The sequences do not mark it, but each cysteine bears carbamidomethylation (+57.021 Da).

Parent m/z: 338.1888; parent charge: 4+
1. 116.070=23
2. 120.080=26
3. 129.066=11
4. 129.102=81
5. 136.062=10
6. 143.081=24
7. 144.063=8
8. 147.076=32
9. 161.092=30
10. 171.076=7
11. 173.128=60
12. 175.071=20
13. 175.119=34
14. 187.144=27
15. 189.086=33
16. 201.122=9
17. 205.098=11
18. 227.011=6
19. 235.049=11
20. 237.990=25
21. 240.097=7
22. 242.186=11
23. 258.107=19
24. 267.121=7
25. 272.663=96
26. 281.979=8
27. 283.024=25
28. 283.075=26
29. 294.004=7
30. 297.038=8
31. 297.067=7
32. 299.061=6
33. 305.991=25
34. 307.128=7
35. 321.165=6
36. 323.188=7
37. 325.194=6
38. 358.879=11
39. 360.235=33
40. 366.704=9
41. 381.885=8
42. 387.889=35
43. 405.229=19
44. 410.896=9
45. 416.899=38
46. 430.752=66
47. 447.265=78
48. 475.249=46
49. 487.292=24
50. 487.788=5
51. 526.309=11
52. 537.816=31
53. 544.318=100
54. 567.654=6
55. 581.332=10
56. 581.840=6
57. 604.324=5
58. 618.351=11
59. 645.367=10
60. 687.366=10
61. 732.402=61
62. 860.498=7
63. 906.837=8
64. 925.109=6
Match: TSSTIKSTPSGKR (0.99)
PTMs: none; Error: -3.7 ppm; Share of listed intensity explained: 59%; Backbone bonds with an ion: 11 of 12; From protein: Lymphocyte-specific protein 1 (LSP1, P33241); Position in protein: 305-317; Taxon: Homo sapiens; Residues the ladder does not order: G11-K12
Peak identities:
544.318 → y(5)
272.663 → y(5)++
447.265 → y(4)
430.752 → y(8)++
732.402 → y(7)
416.899 → y(12)+++
387.889 → y(11)+++
175.119 → y(1)
360.235 → y(3)
189.086 → b(2)
147.076 → int SS-CO
537.816 → y(10)++
161.092 → a(2)
487.292 → y(9)++
175.071 → int SS
258.107 → b(3)-H2O
358.879 → y(10)+++
618.351 → b(6)
526.309 → y(5)-H2O
242.186 → int IK
687.366 → b(7)-H2O
645.367 → y(6)
581.332 → y(11)++
366.704 → y(7)++
860.498 → y(8)
171.076 → b(2)-H2O
323.188 → y(6)++
325.194 → y(9)+++

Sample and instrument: Species sampled: Homo sapiens. Proteolysis: trypsin. The fragmentation method was HCD.